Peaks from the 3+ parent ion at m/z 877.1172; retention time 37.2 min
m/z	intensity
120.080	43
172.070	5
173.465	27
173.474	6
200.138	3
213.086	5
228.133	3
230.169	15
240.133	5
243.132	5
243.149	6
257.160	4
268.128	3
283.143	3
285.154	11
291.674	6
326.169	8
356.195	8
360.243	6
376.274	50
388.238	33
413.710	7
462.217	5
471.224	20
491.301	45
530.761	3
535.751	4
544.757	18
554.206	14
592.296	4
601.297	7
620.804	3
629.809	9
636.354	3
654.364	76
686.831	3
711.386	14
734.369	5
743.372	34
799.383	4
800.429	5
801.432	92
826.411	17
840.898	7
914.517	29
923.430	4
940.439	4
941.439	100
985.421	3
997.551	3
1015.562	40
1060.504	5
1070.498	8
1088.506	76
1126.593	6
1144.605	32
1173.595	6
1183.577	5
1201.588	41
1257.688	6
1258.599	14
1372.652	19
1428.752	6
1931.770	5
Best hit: [TMT6plex]-GTPPEDDFLGNLETLFYDK[TMT6plex]
Confidence: almost certain, 99%
PTMs: a TMT 6/10/11-plex tag on the N-terminus and a TMT 6/10/11-plex tag on K19 | Mass error: -2.6 ppm | Matched intensity: 77% | Bonds covered: 14 of 18 | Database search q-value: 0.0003 | Neutral mass: 2628.330 Da | Order not shown by the fragments: G1-T2, P3-E5, G10-N11
Identified fragments:
imm. F	120.080
int(GN)	172.070
int(NL-CO)	200.138
int(NL)	228.133
intact tag	230.169
int(LE)	243.132
int(LGN)	285.154
a_2	360.243
y_1	376.274
b_2	388.238
y_2	491.301
int(PPEDD)	554.206
y_3-H2O	636.354
y_3	654.364
b_5	711.386
y_4	801.432
b_6	826.411
y_5	914.517
b_7-H2O	923.430
b_7	941.439
y_6-H2O	997.551
y_6	1015.562
a_8	1060.504
b_8-H2O	1070.498
b_8	1088.506
y_7-H2O	1126.593
y_7	1144.605
a_9	1173.595
b_9-H2O	1183.577
b_9	1201.588
y_8	1257.688
b_11	1372.652
y_10	1428.752

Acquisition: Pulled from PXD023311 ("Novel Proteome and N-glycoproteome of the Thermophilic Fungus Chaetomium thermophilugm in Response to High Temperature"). This one is from Thermochaetoides thermophila. Sample conditions: strain: CGMCC 3.17990; material: mycelium; medium: CCM medium; time: 3 days growth; temperature: 30, 50 and 55 °C mixed in one TMT set; fraction: 13. The digesting enzyme was trypsin. Fragmentation: HCD; instrument: Q Exactive Plus.